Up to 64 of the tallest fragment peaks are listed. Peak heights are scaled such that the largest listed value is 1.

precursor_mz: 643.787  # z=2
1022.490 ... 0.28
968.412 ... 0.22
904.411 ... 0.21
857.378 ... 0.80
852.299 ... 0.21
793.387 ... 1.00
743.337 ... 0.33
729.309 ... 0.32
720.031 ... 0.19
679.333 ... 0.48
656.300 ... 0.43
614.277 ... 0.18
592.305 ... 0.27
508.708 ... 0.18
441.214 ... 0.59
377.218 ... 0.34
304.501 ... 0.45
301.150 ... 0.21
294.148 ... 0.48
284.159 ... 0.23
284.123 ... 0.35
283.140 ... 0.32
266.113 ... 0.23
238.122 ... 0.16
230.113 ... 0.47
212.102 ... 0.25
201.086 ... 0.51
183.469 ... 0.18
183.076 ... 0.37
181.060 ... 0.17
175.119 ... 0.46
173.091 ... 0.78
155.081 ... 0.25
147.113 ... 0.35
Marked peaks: 147.113 y1, 294.148 y2, 441.214 y3, 656.300 y5, 743.337 y6, 857.378 y7, 201.086 b2, 377.218 y3-CH4SO, 592.305 y5-CH4SO, 793.387 y7-CH4SO, 968.412 y8-NH3, 1022.490 y9-CH4SO, 183.076 b2-H2O, 284.123 b3-H2O, 173.091 a2, 212.102 int(TQ-H2O), 230.113 int(TQ), 283.140 int(ATQ-H2O), 301.150 int(ATQ)
Proposed sequence: EATQNSSQFM(+15.99)K (99%)
Formula: C52H83N15O21S; Calculated mass: 1285.5609 Da; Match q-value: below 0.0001; Protein match: TAF6-like RNA polymerase II p300/CBP-associated factor-associated factor 65 kDa subunit 6L (TAF6L, Q9Y6J9); Organism: Homo sapiens; Residues the ladder does not order: E1-A2, T3-Q4, S7-Q8

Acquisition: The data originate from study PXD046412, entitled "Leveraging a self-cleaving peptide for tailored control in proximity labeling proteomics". Organism of origin: Homo sapiens. Sample details: material: cells; extract: streptavidin pull-down of biotinylated proteins. The proteins were cleaved with trypsin. Instrument = Q Exactive HF. Multiply charged fragments may be listed at their singly charged m/z, since the data were charge-deconvoluted.